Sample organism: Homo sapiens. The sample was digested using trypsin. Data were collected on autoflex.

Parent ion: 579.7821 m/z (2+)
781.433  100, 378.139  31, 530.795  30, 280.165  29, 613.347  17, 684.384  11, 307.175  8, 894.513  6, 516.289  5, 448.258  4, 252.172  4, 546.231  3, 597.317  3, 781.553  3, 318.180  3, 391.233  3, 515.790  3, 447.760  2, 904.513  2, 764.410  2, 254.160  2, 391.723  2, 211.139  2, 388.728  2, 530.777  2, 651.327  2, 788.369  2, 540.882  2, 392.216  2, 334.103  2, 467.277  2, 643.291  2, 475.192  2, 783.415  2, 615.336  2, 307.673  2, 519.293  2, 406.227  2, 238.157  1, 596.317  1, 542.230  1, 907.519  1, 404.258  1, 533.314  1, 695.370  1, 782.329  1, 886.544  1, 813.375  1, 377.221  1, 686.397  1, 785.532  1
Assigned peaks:
m/z 254.16: internal PR
m/z 280.17: b3-H3PO4
m/z 307.18: y5++
m/z 377.22: b4-H3PO4
m/z 378.14: b3
m/z 447.76: y8++
m/z 448.26: b5-H3PO4
m/z 475.19: b4
m/z 516.29: y4
m/z 530.80: p-H3PO4++
m/z 546.23: b5
m/z 596.32: y5-NH3
m/z 613.35: y5
m/z 643.29: b6
m/z 684.38: y6
m/z 764.41: y7-NH3
m/z 781.43: y7
m/z 894.51: y8
Proposed sequence: S(+79.97)PLPAPPRPF - confident, 99%
Modified residues: phosphorylation on S1
Formula: C52H80N13O15P
Monoisotopic mass: 1157.5634 Da
Precursor error: -11.9 ppm
Bond coverage: 5 of 9
Protein match: Isoform 2 of Synaptopodin (SYNPO, Q8N3V7-2)
Protein's organism: Homo sapiens
Termini: one end was not made by the enzyme